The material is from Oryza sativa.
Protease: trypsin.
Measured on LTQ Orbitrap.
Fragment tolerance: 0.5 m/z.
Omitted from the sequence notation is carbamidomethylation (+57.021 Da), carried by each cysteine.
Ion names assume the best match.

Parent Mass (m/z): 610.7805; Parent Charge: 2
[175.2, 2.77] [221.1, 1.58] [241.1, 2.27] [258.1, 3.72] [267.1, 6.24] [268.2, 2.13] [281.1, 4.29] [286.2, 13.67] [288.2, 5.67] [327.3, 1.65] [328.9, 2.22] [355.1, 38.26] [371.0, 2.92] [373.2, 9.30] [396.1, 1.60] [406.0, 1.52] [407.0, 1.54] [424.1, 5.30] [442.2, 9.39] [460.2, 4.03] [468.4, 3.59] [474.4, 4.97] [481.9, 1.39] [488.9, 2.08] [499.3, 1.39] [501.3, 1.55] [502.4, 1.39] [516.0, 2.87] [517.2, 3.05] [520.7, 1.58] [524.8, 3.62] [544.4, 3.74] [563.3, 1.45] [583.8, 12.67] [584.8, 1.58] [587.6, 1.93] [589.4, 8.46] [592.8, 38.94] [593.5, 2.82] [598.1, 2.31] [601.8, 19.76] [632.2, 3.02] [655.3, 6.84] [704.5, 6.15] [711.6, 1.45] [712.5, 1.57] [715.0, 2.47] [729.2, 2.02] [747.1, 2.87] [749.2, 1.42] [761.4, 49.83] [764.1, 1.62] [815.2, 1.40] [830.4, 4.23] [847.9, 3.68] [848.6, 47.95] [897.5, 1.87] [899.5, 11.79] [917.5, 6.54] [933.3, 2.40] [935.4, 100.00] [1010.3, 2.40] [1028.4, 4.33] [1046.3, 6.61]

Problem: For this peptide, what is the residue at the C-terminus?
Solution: Residue: arginine (R).

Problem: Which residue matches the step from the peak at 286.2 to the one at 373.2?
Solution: It works out to 87.0, which fits serine (S) (residue mass 87.0).

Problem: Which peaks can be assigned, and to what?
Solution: 175.2 -> y1 | 288.2 -> y2 | 474.4 -> y3 | 589.4 -> y4 | 704.5 -> y5 | 761.4 -> y6 | 848.6 -> y7 | 935.4 -> y8 | 468.4 -> y8(2+) | 524.8 -> y9(2+) | 286.2 -> b3 | 373.2 -> b4 | 460.2 -> b5 | 517.2 -> b6 | 632.2 -> b7 | 933.3 -> b9 | 830.4 -> y7-H2O | 917.5 -> y8-H2O | 442.2 -> b5-H2O | 499.3 -> b6-H2O | 1028.4 -> b10-H2O | 258.1 -> a3 | 601.8 -> p-H2O(2+)

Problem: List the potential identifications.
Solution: DGLSSGDDWLR
How sure: 99%

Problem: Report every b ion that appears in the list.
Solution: b3, b4, b5, b6, b7 and b9.